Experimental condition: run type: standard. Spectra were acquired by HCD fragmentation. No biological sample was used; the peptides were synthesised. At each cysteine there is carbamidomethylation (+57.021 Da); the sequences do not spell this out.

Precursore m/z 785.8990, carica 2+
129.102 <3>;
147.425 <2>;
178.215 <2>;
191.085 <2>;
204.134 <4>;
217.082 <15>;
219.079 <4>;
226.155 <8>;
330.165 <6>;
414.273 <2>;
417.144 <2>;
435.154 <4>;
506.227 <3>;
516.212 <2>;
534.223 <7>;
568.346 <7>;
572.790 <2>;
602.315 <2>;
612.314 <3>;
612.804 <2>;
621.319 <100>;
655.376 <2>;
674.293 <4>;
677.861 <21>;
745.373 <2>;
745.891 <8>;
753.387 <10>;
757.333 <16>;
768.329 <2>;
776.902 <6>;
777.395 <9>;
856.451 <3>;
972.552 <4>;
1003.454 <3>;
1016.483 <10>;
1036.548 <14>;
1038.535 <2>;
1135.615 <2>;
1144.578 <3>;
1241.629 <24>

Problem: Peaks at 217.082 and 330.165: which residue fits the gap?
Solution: The gap amounts to 113.083; the matching residue is leucine or isoleucine (L/I) at residue mass 113.084.

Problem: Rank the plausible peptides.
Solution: SEIPKCSNSPGPLGK (0.99)

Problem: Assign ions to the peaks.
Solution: [(129.102, "y1-18"), (204.134, "y2"), (217.082, "b2"), (226.155, "PK internal"), (330.165, "b3"), (414.273, "y4"), (568.346, "y6"), (572.790, "y11^2"), (612.314, "y12-18^2"), (612.804, "y12-17^2"), (621.319, "y12^2"), (655.376, "y7"), (674.293, "PKCSNS internal"), (677.861, "y13^2"), (856.451, "y9"), (1003.454, "b9"), (1016.483, "y10"), (1144.578, "y11"), (1241.629, "y12")]

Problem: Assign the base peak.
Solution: The ion observed at m/z 621.319 is y12^2. It represents the last 12 residues (PKCSNSPGPLGK), charge 2+.